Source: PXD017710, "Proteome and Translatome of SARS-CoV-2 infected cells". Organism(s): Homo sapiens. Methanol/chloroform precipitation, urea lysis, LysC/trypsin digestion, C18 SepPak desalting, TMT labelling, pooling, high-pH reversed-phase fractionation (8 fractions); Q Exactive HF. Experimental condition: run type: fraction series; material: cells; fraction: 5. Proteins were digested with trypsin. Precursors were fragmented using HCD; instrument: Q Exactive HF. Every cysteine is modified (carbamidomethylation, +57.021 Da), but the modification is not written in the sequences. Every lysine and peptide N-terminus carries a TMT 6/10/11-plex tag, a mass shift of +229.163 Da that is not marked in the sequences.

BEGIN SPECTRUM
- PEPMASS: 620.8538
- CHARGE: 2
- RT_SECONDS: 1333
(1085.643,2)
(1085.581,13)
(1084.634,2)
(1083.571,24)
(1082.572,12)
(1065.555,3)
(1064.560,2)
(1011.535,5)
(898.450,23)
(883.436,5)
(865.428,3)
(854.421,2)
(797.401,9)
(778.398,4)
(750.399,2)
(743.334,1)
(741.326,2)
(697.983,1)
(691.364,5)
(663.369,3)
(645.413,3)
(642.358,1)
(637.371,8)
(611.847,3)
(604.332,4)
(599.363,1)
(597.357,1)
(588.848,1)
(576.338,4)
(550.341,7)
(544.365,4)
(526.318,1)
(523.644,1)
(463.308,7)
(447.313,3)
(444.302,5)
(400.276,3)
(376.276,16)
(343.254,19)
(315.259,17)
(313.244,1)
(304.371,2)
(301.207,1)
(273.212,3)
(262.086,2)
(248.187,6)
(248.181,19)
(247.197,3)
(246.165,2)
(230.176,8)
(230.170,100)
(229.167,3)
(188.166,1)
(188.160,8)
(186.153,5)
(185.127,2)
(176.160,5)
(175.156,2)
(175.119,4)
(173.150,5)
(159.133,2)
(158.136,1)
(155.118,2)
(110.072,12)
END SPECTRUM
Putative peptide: LTCSSSK, fairly high, 90%; or ITCSSSK, very low, 5%
Leucine and isoleucine cannot be told apart here.
Elemental formula: C46[13C]8H95N11[15N]2O17S
Monoisotopic mass: 1239.6899 Da
Error: +2.6 ppm
Explained intensity: 55%
Order taken from the database: none
Fragment matches (top candidate): intact tag = 230.17, y6 = 898.45, b1 = 343.25, a1 = 315.26, y1 = 376.28, y5 = 797.40, y4 = 637.37, y3 = 550.34, y2 = 463.31, b4 = 691.36, b2 = 444.30, b3 = 604.33, b5 = 778.40, a3 = 576.34, b6 = 865.43, precursor-H2O 2+ = 611.85, a4 = 663.37, a5 = 750.40